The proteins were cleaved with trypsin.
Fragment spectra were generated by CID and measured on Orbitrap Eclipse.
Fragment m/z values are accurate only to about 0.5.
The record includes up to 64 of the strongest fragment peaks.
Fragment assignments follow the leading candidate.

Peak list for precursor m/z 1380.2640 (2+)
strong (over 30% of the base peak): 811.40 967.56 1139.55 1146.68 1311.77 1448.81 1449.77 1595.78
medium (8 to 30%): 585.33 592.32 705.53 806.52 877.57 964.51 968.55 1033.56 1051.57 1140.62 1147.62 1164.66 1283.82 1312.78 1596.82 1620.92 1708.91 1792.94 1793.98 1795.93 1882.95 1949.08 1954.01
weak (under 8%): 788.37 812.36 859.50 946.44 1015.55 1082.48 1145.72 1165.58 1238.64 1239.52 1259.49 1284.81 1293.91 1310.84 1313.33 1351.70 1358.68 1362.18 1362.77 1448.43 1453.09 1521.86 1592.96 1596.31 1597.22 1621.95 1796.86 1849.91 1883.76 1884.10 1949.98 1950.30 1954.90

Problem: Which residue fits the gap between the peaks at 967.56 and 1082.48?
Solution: gap=114.92; residue=aspartate (D); residue mass=115.03

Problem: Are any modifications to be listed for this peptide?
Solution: Yes. What should be reported: a TMTpro tag on the N-terminus.

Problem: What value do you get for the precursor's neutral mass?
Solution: It is 2758.513 Da, since (m/z − 1.00728) × 2 gives that value.

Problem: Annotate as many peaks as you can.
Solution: 585.33 [y5]; 592.32 [b3]; 705.53 [b4]; 788.37 [b5-H2O]; 806.52 [b5]; 811.40 [y7]; 812.36 [y7 M+1]; 859.50 [b6-H2O]; 877.57 [b6]; 946.44 [b7-H2O]; 964.51 [b7]; 967.56 [y9]; 968.55 [y9 M+1]; 1033.56 [b8-H2O]; 1051.57 [b8]; 1082.48 [y10]; 1139.55 [y11]; 1140.62 [y11 M+1]; 1146.68 [b9-H2O]; 1147.62 [b9-H2O M+1]; 1164.66 [b9]; 1165.58 [b9 M+1]; 1238.64 [y12]; 1239.52 [y12 M+1]; 1283.82 [a10]; 1311.77 [b10]; 1312.78 [b10 M+1]; 1351.70 [y13]; 1448.81 [y14]; 1449.77 [y14 M+1]; 1521.86 [b12]; 1592.96 [a13]; 1595.78 [y15]; 1620.92 [b13]; 1621.95 [b13 M+1]; 1708.91 [y16]; 1792.94 [b15]; 1793.98 [b15 M+1]; 1795.93 [y17]; 1796.86 [y17 M+1]; 1849.91 [b16]; 1882.95 [y18]; 1883.76 [y18 M+1]; 1949.08 [b17]; 1949.98 [b17 M+1]; 1954.01 [y19]; 1954.90 [y19 M+1]

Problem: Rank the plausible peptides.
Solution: [+304.2071]-STVLTASSLFPLVGDGVPEPIAER (99%)

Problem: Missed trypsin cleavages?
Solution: None were missed.

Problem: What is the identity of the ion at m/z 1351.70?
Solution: The peak at m/z 1351.70 is the ion y13, which here means the last 13 residues (LVGDGVPEPIAER), charge 1+.